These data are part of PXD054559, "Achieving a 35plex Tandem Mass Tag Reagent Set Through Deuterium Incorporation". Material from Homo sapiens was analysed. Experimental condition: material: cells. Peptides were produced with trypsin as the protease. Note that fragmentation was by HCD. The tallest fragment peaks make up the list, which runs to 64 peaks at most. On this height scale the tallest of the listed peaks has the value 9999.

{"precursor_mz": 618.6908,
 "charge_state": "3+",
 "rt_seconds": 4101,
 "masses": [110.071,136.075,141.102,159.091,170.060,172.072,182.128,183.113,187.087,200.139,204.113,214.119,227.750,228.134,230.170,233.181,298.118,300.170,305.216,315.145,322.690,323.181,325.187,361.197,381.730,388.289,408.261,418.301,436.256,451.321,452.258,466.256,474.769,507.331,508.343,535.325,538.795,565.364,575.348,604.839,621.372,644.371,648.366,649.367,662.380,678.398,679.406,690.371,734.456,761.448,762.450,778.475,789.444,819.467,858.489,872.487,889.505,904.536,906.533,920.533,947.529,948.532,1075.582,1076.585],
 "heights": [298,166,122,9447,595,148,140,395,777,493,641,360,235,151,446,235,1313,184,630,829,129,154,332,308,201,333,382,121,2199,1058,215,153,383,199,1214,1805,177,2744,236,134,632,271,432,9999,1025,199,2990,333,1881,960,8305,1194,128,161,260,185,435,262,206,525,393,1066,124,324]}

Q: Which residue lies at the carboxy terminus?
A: Residue: lysine (K).

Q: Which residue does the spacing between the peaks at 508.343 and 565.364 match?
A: The residue mass of glycine (G) is 57.021, which matches the gap of 57.021.

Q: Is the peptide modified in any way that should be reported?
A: Yes (a TMTpro tag on the N-terminus and a TMTpro tag on K11).

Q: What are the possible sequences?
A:
1. [TMTpro]-MVNIWQVNGGK[TMTpro] 0.99

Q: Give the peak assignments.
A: W immonium (159.091); int. NG (172.072); int. NI-CO (200.139); int. VN (214.119); int. NI (228.134); int. IW (300.170); whole tag (305.216); int. WQ (315.145); a1+ (408.261); b1+ (436.256); y1+ (451.321); a2+ (507.331); y2+ (508.343); b2+ (535.325); y3+ (565.364); a3+ (621.372); b3+ (649.367); y4-NH3+ (662.380); y4+ (679.406); a4+ (734.456); y5-NH3+ (761.448); b4+ (762.450); y5+ (778.475); y6-NH3+ (889.505); y6+ (906.533); a5+ (920.533); b5+ (948.532); y7-NH3+ (1075.582); b6+ (1076.585)

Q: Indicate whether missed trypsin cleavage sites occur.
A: None were missed.

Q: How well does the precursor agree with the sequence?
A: The error is +1.5 ppm, given a calculated m/z of 618.6899.

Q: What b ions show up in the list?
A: b1, b2, b3, b4, b5 and b6.